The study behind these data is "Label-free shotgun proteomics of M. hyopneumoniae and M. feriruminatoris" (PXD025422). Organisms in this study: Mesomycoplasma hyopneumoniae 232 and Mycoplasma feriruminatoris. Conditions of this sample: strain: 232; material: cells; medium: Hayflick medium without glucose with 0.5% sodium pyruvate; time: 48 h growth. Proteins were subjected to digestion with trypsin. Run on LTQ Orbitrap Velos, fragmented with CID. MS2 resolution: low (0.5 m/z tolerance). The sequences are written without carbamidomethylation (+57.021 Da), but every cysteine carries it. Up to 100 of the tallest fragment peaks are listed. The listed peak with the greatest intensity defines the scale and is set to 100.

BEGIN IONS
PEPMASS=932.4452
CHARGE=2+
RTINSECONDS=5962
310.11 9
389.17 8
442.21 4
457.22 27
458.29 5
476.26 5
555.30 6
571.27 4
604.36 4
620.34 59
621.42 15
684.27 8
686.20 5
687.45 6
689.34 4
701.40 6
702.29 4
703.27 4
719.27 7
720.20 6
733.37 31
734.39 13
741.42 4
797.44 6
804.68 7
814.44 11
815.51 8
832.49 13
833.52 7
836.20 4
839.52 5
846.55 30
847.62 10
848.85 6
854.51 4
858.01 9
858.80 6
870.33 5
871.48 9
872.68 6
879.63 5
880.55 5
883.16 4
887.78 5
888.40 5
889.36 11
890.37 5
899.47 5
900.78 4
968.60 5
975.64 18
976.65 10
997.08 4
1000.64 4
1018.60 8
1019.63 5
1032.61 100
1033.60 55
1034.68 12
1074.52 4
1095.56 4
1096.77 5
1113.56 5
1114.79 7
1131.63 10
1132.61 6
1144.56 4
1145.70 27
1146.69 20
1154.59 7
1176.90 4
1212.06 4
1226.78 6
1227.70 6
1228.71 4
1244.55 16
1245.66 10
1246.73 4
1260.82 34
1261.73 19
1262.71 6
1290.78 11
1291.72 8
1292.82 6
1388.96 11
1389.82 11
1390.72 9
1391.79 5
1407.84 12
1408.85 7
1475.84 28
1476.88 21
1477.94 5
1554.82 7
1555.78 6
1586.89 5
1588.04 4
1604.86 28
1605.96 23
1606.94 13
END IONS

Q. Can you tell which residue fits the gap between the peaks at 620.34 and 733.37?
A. Gap 113.03: leucine or isoleucine (L/I), residue mass 113.08.

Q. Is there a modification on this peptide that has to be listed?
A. Nope.

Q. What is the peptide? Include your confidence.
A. MQESQDLGELLYFYK
P(correct): 0.99

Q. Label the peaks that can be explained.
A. y8 (1032.61), y4 (620.34), y8 M+1 (1033.60), y10 (1260.82), y5 (733.37), y6 (846.55), y13 (1604.86), y12 (1475.84), y3 (457.22), y9 (1145.70), y13 M+1 (1605.96), y12 M+1 (1476.88), y9 M+1 (1146.69), y10 M+1 (1261.73), y7 (975.64), b11 (1244.55), y4 M+1 (621.42), b7 (832.49), y5 M+1 (734.39), b12 (1407.84), b12-H2O (1389.82), y11 (1388.96), b7-H2O (814.44), b8 (889.36), b11 M+1 (1245.66), y6 M+1 (847.62), y7 M+1 (976.65), b10 (1131.63), b8-H2O (871.48), y14-H2O^2+ (858.01), y2 (310.11), b3 (389.17), b9 (1018.60), b7 M+1 (833.52), b12 M+1 (1408.85), b6 (719.27), b13 (1554.82), b10 M+1 (1132.61), b11-H2O (1226.78), b6-H2O (701.40), b13 M+1 (1555.78), b8 M+1 (890.37), b10-H2O (1113.56), y13-H2O (1586.89), b4 (476.26), b9 M+1 (1019.63), y13-H2O M+1 (1588.04), b5 (604.36)

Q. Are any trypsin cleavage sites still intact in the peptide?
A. No site was missed.

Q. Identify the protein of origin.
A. Uncharacterized protein (mhp313, Q600Z0, Mesomycoplasma hyopneumoniae), residues 321 to 335.